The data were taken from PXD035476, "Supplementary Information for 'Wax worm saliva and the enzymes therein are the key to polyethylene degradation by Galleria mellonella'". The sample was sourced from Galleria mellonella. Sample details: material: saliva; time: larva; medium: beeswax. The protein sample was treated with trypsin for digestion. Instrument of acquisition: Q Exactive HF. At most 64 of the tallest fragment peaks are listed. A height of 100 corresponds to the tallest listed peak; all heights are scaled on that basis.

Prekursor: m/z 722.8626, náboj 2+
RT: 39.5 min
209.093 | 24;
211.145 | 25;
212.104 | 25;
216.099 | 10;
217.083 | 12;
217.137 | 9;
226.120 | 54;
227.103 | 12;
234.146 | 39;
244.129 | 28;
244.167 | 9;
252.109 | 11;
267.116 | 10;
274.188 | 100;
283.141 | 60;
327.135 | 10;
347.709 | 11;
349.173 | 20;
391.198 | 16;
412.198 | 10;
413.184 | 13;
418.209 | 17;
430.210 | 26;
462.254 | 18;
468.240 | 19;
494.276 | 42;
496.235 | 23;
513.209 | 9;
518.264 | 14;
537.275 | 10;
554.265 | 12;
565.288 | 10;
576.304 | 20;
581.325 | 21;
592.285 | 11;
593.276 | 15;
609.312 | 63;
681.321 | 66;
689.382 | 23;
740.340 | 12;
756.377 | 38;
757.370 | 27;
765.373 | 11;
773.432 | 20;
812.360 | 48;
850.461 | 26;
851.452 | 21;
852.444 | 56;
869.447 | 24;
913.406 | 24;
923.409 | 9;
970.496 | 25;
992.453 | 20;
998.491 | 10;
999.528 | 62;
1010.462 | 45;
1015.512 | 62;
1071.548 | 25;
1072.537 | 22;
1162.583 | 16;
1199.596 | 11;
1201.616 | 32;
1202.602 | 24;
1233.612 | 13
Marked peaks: 234.15 (y2 +SK), 349.17 (y3 +D), 462.25 (y4 +I), 576.30 (y5 +N), 689.38 (y6 +L), 852.44 (y7 +Y), 1015.51 (y8 +Y), 244.13 (b2 +DK), 430.21 (b3 +W), 593.28 (b4 +Y), 418.21 (y7-17^2+), 998.49 (y8-17), 226.12 (b2-18), 227.10 (b2-17), 412.20 (b3-18), 413.18 (b3-17), 391.20 (internal YLN), 554.27 (internal YYLN)
Peptide call: DKWYYLNIDSK
Conf.: near certain, 99%
PTMs: none
Matched intensity: 28%
Cleavages seen: 8 of 10
Source protein: Carboxylic ester hydrolase (LOC113510281, A0A6J1WH11)
Location: 501-511
Organism: Galleria mellonella
Observed mass: 1443.711 Da